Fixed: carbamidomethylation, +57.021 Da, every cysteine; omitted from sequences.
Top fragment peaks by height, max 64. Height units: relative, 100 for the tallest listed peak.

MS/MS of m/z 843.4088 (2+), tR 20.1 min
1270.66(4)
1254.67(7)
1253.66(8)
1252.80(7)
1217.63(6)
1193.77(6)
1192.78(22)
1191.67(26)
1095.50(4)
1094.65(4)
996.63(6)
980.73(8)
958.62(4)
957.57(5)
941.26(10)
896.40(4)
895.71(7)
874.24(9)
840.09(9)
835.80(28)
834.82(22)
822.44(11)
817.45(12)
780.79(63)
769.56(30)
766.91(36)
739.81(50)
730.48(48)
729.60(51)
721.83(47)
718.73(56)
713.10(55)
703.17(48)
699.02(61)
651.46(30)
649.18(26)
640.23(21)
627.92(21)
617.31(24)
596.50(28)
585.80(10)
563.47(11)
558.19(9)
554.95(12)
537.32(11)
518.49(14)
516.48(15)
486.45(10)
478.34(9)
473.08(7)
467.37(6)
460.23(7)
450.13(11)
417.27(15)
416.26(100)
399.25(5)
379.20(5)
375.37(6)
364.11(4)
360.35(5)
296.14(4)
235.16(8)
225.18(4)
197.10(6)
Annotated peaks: y4-NH3 = 399.25 | y4 = 416.26 | y4 13C = 417.27 | a5 = 467.37 | b5-NH3 = 478.34 | y11^2 = 596.50 | b7 = 729.60 | precursor-H2O^2 = 834.82 | y9 = 957.57 | y10 = 1094.65 | y10 13C = 1095.50 | y11 = 1191.67 | y11 13C = 1192.78 | b12-H2O = 1252.80 | b12-NH3 = 1253.66 | b12-NH3 13C = 1254.67 | b12 = 1270.66
Top hit: QAASHPHQANLDPSGR (good)
Mods: none | Monoisotopic mass: 1684.8030 Da | Share of listed intensity explained: 27% | Backbone bonds with an ion: 4 of 15 | Protein match: 6-phosphogluconolactonase (FOXG_10324, A0A0J9VG67) | Location: 168-183 | Taxon: Fusarium oxysporum | Measured neutral mass: 1684.803 Da | Stretches of unproven order: Q1-H5, Q8-D12, P13-R16

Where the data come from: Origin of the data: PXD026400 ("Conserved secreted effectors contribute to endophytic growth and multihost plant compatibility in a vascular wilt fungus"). Sampled organism(s): Fusarium oxysporum f. sp. lycopersici 4287. Sample details: strain: 4287; extract: secreted proteins, 3 kDa cutoff concentrate, in-gel trypsin digest. Digestion: trypsin. Mass spectrometer: LTQ Orbitrap Elite. Expect fragment mass errors of up to 0.5 m/z.